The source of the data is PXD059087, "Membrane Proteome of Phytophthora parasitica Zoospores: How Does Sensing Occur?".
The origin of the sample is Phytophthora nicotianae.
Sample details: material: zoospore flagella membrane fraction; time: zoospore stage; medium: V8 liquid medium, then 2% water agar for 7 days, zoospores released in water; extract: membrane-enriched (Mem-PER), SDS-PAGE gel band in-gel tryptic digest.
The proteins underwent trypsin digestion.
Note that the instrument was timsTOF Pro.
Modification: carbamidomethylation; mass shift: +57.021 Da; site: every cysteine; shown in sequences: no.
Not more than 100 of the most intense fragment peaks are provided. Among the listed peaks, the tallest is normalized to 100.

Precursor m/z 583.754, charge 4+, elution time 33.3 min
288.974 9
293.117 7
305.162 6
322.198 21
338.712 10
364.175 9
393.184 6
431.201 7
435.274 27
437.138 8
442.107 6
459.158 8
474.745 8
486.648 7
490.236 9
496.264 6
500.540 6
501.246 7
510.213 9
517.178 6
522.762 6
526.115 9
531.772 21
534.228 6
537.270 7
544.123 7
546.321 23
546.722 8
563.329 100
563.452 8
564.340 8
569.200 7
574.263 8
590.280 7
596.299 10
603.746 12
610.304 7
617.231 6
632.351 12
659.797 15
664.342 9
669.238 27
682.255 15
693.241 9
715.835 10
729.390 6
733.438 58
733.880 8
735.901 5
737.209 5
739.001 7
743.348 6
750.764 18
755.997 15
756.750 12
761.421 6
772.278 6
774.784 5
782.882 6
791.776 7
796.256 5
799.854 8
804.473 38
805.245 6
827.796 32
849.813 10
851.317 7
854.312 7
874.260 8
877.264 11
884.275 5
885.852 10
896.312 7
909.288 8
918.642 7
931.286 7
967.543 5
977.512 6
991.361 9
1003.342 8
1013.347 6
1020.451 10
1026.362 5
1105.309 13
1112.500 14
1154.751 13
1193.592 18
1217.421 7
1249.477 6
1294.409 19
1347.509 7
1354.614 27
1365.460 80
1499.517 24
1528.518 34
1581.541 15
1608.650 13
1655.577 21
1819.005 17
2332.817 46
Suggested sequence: DCSEKNDEYEAYAGLQLFR and an aluminium ion in place of three protons (+23.958 Da), position not fixed by the fragments
Match confidence: 90%
Could also be: none
Precursor neutral mass: 2330.987 Da
Fragment annotation:
ion	m/z
y2-NH3	305.162
y5²⁺	338.712
y3	435.274
y4	563.329
y10²⁺	596.299
y6	733.438
b13-NH3²⁺	791.776
y13²⁺	799.854
y7	804.473
y8	967.543
y17-NH3²⁺	1020.451
b10	1294.409
y11	1354.614
b11	1365.460
b12	1528.518
b13-H2O	1581.541